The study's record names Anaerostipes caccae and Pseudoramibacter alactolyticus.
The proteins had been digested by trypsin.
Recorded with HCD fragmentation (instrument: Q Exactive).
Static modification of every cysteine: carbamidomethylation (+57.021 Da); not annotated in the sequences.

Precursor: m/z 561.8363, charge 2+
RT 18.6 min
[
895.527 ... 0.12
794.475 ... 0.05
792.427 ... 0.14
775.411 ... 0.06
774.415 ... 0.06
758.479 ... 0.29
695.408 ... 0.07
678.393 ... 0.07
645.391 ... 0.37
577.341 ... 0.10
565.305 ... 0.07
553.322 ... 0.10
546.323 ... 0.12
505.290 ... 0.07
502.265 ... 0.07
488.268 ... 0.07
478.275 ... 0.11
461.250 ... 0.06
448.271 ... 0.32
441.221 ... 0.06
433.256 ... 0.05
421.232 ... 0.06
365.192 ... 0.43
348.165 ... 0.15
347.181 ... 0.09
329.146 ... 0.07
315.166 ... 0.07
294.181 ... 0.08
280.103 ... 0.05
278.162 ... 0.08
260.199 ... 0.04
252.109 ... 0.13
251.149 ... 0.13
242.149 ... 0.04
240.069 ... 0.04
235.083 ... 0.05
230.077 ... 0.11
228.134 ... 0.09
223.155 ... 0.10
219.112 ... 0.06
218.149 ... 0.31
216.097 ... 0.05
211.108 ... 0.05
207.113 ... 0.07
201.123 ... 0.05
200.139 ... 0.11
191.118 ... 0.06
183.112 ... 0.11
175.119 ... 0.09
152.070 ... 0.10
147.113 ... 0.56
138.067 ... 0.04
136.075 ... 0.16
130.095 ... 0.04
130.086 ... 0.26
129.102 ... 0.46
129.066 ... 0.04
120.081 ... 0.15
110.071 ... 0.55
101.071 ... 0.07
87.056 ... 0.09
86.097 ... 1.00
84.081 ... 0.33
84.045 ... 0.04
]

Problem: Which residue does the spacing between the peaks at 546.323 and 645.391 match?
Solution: The peaks are 99.068 apart, matching valine (V) with residue mass 99.068.

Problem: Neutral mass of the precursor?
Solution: Using (m/z − 1.00728) × 2, the mass is 1121.658 Da.

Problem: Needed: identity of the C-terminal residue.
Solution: Lysine (K)

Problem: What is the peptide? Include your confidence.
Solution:
- LNHLVTNIAK (confidence 99%)

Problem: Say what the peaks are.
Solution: imm(K-NH3) (84.081), imm(L/I) (86.097), imm(N) (87.056), imm(H) (110.071), y1-H2O+ (129.102), y1-NH3+ (130.086), y1+ (147.113), a2+ (200.139), y2-NH3+ (201.123), b2-NH3+ (211.108), int. TN (216.097), y2+ (218.149), int. HL-CO (223.155), b2+ (228.134), int. HL (251.149), int. NH (252.109), int. VTN (315.166), b3-H2O+ (347.181), b3-NH3+ (348.165), b3+ (365.192), y8++ (448.271), b4-NH3+ (461.250), b4+ (478.275), y9++ (505.290), y5+ (546.323), precursor-NH3++ (553.322), b5+ (577.341), y6+ (645.391), b6+ (678.393), y7+ (758.479), b7-H2O+ (774.415), b7-NH3+ (775.411), b7+ (792.427), y8+ (895.527)

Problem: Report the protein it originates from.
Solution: FAD dependent oxidoreductase (HMP0721_2298, E6MJW3, Pseudoramibacter alactolyticus), residues 189 to 198.

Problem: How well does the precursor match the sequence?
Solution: Computed m/z 561.8351, giving +2.1 ppm error.

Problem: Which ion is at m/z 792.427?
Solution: Ion: b7+. m/z: 792.427. Corresponds to the first 7 residues (LNHLVTN), charge 1+.

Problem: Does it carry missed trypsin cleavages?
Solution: There are none.